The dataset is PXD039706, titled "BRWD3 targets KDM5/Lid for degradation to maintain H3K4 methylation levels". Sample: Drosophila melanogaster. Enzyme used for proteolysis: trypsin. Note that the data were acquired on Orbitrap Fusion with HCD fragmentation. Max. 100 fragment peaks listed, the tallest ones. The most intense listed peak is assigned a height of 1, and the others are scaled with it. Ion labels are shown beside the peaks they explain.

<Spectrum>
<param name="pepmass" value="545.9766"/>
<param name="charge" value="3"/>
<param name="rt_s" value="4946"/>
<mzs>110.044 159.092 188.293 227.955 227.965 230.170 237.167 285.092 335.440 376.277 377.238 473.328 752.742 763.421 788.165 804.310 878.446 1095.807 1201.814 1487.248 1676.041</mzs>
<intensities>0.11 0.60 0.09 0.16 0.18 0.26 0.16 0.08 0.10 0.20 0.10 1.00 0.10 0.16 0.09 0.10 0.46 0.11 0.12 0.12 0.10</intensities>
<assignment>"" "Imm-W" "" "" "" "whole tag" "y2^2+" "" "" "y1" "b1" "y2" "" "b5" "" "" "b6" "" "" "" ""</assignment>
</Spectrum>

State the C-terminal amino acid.
Residue: lysine (K).

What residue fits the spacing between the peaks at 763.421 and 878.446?
The residue matching the gap of 115.025 is aspartate (D), residue mass 115.027.

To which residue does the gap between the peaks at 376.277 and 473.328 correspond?
Between the peaks lies a gap of 97.051, matching proline (P), for which the residue mass is 97.053.

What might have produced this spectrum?
[TMT6plex]-FTLGDDWVPK[TMT6plex] (prob. 0.99)